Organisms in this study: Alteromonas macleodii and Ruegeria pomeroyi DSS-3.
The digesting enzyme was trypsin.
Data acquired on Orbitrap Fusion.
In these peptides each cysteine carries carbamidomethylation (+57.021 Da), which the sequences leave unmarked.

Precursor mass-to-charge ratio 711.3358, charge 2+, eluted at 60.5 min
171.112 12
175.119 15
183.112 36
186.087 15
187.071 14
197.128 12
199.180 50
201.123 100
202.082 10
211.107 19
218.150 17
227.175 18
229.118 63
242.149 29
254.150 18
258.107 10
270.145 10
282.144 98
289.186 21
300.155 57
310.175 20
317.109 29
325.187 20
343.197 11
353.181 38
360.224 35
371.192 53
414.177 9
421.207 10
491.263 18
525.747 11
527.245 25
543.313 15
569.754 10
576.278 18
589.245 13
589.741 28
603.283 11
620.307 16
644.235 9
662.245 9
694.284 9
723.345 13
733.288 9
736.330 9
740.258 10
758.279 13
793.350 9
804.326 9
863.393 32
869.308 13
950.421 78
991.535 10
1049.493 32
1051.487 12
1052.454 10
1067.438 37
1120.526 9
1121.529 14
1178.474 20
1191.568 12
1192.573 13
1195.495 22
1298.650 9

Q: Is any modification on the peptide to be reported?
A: Nope.

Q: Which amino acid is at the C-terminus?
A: It is lysine (K).

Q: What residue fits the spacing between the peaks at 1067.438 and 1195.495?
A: Taking the difference yields 128.057, in agreement with glutamine (Q), residue mass 128.059.

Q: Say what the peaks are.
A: y2 (310.175), y4 (576.278), y5 (723.345), y8 (1067.438), y9 (1195.495), b2 (227.175), y3-H2O (421.207), y9-NH3 (1178.474), y9-H2O++ (589.245), y9-NH3++ (589.741), a2 (199.180)

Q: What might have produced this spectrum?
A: ILQDNDFHEYK - confident
Likely also present: EVAAVSGADEMAAAK, charge 2, m/z 710.34; its peaks: y2 (218.150), b2 (229.118), y3 (289.186), b3 (300.155), y4 (360.224), b4 (371.192), y5 (491.263), y6 (620.307), y9 (863.393), y10 (950.421), y11 (1049.493), y12 (1120.526), y13 (1191.568)